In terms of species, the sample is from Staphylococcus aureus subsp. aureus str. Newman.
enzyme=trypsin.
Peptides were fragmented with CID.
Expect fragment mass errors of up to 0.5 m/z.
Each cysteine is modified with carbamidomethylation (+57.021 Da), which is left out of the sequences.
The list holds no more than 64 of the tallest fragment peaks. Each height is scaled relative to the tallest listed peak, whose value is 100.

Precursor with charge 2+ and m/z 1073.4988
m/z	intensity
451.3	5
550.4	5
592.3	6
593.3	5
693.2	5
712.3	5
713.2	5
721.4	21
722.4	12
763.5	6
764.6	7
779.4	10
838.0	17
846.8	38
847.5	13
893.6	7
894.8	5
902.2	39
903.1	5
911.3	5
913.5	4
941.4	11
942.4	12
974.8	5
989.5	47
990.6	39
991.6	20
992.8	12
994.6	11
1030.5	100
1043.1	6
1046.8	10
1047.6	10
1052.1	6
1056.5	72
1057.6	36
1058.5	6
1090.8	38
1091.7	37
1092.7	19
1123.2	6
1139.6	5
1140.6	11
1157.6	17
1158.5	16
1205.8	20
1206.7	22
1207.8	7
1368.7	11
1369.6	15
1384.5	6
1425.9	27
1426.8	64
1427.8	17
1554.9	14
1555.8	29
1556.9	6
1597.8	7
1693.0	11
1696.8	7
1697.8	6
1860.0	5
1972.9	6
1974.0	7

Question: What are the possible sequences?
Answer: YYQHEGYDTPENVVYIR
Posterior probability: 99%

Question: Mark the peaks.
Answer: 451.3: y3, 550.4: y4, 592.3: b4, 721.4: b5, 722.4: b5 iso1, 763.5: y6, 846.8: y14^2, 913.5: a7, 941.4: b7, 989.5: y8, 1056.5: b8, 1057.6: b8 iso1, 1090.8: y9, 1139.6: b9-H2O, 1140.6: b9-NH3, 1157.6: b9, 1158.5: b9 iso1, 1205.8: y10, 1368.7: y11, 1425.9: y12, 1554.9: y13